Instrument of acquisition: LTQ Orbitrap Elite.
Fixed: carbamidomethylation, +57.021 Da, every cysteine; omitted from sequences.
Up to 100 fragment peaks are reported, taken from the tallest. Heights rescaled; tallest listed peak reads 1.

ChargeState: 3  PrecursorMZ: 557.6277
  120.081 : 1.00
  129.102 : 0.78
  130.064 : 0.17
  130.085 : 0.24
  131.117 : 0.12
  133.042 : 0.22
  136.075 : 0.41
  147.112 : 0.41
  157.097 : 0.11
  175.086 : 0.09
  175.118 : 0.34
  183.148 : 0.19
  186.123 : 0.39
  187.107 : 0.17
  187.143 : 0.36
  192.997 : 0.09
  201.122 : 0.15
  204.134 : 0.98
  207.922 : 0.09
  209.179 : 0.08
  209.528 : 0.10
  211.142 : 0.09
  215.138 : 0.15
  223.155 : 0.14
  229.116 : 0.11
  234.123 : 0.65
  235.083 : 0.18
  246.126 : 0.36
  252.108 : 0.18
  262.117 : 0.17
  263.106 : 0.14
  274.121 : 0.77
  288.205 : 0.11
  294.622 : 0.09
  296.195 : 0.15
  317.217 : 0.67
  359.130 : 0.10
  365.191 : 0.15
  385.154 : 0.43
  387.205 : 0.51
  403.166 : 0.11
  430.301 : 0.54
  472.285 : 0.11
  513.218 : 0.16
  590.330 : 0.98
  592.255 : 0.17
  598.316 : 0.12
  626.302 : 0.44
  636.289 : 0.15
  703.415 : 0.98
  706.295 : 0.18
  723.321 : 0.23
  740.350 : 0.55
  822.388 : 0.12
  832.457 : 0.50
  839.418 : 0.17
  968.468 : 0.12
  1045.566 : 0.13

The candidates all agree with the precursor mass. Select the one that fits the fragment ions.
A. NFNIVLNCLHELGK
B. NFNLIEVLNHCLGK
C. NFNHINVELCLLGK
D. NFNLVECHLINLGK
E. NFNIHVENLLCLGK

Option C. Match counts for b and y ions: 4 for A, 4 for B, 13 for C, 4 for D and 9 for E.

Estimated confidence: 99%
Matched peaks: 120.081 is F immonium, 129.102 is y1-H2O, 130.085 is y1-NH3, 133.042 is C(cam) immonium, 147.112 is y1, 186.123 is y2-H2O, 187.107 is y2-NH3, 201.122 is internal VE-CO, 204.134 is y2, 229.116 is internal VE, 234.123 is a2, 246.126 is internal LC-CO, 252.108 is internal NH, 262.117 is b2, 274.121 is internal LC, 317.217 is y3, 359.130 is b3-NH3, 365.191 is internal NHI, 385.154 is internal ELC-H2O, 387.205 is internal LCL, 403.166 is internal ELC, 430.301 is y4, 513.218 is b4, 590.330 is y5, 598.316 is a5, 626.302 is b5, 703.415 is y6, 723.321 is b6-NH3, 740.350 is b6, 822.388 is b7-NH3, 832.457 is y7, 839.418 is b7, 1045.566 is y9